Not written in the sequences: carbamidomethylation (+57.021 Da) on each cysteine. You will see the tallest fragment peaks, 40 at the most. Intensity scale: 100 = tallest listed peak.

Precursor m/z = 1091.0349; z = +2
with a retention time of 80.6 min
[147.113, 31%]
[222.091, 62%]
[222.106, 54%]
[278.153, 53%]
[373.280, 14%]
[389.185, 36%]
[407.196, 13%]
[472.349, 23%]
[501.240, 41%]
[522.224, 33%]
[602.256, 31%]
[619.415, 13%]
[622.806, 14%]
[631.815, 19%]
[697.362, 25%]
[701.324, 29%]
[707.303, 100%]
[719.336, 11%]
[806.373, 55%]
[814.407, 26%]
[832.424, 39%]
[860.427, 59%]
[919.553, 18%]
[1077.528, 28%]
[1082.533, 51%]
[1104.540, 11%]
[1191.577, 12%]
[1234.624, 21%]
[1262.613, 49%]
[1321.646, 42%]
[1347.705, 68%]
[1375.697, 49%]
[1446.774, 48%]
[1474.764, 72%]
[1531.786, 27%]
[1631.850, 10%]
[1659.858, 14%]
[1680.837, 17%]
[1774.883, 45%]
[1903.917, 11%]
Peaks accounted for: 147.113: y1 +K | 278.153: y2 +M | 407.196: y3 +E | 522.224: y4 +D | 707.303: y6 +GQ | 806.373: y7 +V | 1077.528: y10 +SAI | 1321.646: y12 +PF | 1680.837: y15 +PVY | 501.240: b4 | 697.362: b6 +PV | 860.427: b7 +Y | 1104.540: b9 +PF | 1191.577: b10 +S | 1262.613: b11 +A | 631.815: b11^2 | 1375.697: b12 +I | 1474.764: b13 +V | 1531.786: b14 +G | 1659.858: b15 +Q | 1774.883: b16 +D | 1903.917: b17 +E | 389.185: y3-H2O | 622.806: b11-H2O^2 | 1234.624: a11 | 1347.705: a12 | 1446.774: a13 | 1631.850: a15 | 1082.533: parent-NH3^2
Best match: ESQRPVYPFSAIVGQDEMK (95%)
Modified residues: none; Elemental formula: C96H149N25O31S; Theoretical neutral mass: 2180.0572 Da; Mass error: -0.9 ppm; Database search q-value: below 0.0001; Order taken from the database: E1-R4, P5-V6, P8-F9

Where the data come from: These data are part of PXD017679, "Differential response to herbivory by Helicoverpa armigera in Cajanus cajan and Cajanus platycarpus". Species: Cajanus cajan. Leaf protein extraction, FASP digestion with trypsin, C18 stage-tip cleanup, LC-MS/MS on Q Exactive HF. Sample conditions: material: leaf. Proteolytic enzyme: trypsin. The experiment used Q Exactive HF as its mass spectrometer.